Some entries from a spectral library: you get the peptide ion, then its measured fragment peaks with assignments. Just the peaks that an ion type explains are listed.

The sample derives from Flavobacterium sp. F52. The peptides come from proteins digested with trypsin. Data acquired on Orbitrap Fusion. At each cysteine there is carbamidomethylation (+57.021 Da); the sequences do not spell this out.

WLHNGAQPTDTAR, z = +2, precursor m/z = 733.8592
272.179 2 a2
347.206 4 y3
419.216 1 b3-H2O
437.228 35 b3
551.272 9 b4
575.274 3 y11-H2O^2
575.768 12 y11-NH3^2
584.277 100 y11^2
608.291 3 b5
632.299 2 y12-NH3^2
640.820 8 y12^2
641.322 9 y12^2 13C
643.292 4 y6-NH3
660.331 27 y6
679.327 4 b6
724.854 10 p-H2O^2
725.347 40 p-NH3^2
771.371 1 y7-NH3
788.384 8 y7
790.367 4 b7-NH3
807.388 12 b7
859.421 6 y8
916.449 20 y9
1030.491 20 y10
1167.543 6 y11
Probability correct: 99%

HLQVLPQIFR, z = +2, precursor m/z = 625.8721
223.159 13 a2
251.150 31 b2
361.199 12 b3-H2O
362.185 3 b3-NH3
379.209 10 b3
478.279 14 b4
591.363 9 b5
616.864 19 p-H2O^2
643.354 9 y5-NH3
660.380 61 y5
773.466 34 y6
872.533 33 y7
1000.590 100 y8
1113.682 18 y9
Probability correct: 99%

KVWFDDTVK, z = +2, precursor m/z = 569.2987
462.251 8 y4
560.284 16 p-H2O^2
560.782 28 p-NH3^2
724.345 20 y6
892.415 10 b7
910.427 100 y7
1009.494 21 y8
Probability correct: 99%